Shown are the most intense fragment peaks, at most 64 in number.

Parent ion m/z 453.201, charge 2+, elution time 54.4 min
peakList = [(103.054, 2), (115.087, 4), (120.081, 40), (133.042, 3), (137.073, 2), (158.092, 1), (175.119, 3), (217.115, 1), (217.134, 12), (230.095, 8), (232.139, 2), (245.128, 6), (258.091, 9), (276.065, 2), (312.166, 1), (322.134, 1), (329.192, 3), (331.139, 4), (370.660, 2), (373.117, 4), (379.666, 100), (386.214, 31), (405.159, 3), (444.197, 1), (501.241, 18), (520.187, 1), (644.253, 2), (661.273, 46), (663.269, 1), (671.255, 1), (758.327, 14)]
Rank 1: FPC[Carbamidomethyl]DGPGR (prob. 0.99)
Modified residues: carbamidomethylation on C3
Monoisotopic mass: 904.3861 Da
Bond coverage: 7 of 7
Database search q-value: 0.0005
Order not shown by the fragments: none
Fragment annotation: 175.119: y(1) | 232.139: y(2) | 329.192: y(3) | 386.214: y(4) | 501.241: y(5) | 661.273: y(6) | 331.139: y(6)²⁺ | 758.327: y(7) | 379.666: y(7)²⁺ | 245.128: b(2) | 405.159: b(3) | 520.187: b(4) | 158.092: y(1)-NH3 | 312.166: y(3)-NH3 | 322.134: y(6)-H2O²⁺ | 370.660: y(7)-H2O²⁺ | 217.134: a(2) | 444.197: prec-H2O²⁺ | 230.095: PC[Carbamidomethyl]-CO internal | 258.091: PC[Carbamidomethyl] internal | 276.065: C[Carbamidomethyl]D internal | 373.117: PC[Carbamidomethyl]D internal | 120.081: Imm-F | 133.042: Imm-C(cam)

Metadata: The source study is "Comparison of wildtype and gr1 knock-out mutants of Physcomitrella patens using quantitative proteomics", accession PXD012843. This one is from Physcomitrium patens. Recorded for this sample: material: protonema; treatment: low light; mixed genotypes: wild type background (plastid roGFP2 sensor line) and gr1 knockout. enzyme=trypsin. Mass spectrometer Q Exactive, fragmentation HCD.